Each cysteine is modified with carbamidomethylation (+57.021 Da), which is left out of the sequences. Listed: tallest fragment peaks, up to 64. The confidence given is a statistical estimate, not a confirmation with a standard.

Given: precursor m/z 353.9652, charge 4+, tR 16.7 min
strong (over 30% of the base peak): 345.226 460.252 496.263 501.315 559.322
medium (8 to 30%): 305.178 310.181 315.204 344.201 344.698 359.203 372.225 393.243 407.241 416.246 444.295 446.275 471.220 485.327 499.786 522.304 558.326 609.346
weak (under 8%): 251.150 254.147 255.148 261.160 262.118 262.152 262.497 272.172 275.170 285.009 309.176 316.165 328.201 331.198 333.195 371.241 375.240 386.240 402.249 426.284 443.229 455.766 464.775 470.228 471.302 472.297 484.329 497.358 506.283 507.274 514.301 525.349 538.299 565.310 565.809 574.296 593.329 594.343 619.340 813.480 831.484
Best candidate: EIHVRPVPVAPKA (probable)
PTMs: none | Matched intensity: 21% | Bonds covered: 5 of 12 | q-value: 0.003 | Taxon: Myxococcus xanthus | Observed mass: 1411.832 Da
Fragment matches: 309.176 (b5-H2O 2+), 310.181 (b8 3+), 315.204 (y3), 345.226 (y10 3+), 386.240 (y4), 407.241 (b7-H2O 2+), 416.246 (b7 2+), 455.766 (b8-H2O 2+), 464.775 (b8 2+), 514.301 (b9 2+), 813.480 (b7-H2O), 831.484 (b7)

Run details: The material is from Myxococcus xanthus DK 1622. Peptides were produced with trypsin as the protease. Note that the data were acquired on Orbitrap Exploris 480 with HCD fragmentation.